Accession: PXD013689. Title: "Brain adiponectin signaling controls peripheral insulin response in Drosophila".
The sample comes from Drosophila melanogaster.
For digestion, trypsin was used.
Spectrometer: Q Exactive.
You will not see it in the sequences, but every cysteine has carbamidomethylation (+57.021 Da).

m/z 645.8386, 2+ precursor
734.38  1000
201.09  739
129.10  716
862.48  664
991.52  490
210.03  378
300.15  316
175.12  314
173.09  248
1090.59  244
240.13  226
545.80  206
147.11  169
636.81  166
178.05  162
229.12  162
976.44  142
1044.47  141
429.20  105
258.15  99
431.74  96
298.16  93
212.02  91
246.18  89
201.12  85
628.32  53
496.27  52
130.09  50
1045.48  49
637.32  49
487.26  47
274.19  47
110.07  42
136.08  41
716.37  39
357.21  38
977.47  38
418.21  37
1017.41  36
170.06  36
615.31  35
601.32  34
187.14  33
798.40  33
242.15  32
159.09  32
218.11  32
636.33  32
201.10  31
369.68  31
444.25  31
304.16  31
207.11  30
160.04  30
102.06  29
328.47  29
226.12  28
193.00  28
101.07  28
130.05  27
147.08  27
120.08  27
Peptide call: AEVEKSPFVER
Chance of being right: 95%
Mods: none
Monoisotopic mass: 1289.6616 Da
Mass error: +0.8 ppm
Matched intensity: 63%
Taxon: Drosophila melanogaster
Observed mass: 1289.663 Da
Order not shown by the fragments: A1-E2, S6-V9
Peak annotations: y6 (734.38), b2 (201.09), y7 (862.48), y8 (991.52), b3 (300.15), y1 (175.12), a2 (173.09), y9 (1090.59), EK-H2O internal (240.13), y9^2 (545.80), EV internal (229.12), b4 (429.20), EK internal (258.15), y7^2 (431.74), EV-CO internal (201.12), y8^2 (496.27), precursor-NH3^2 (637.32), y8-H2O^2 (487.26), y6-H2O (716.37), VEK internal (357.21), y10-H2O^2 (601.32), y2 (304.16), imm. E (102.06), imm. F (120.08)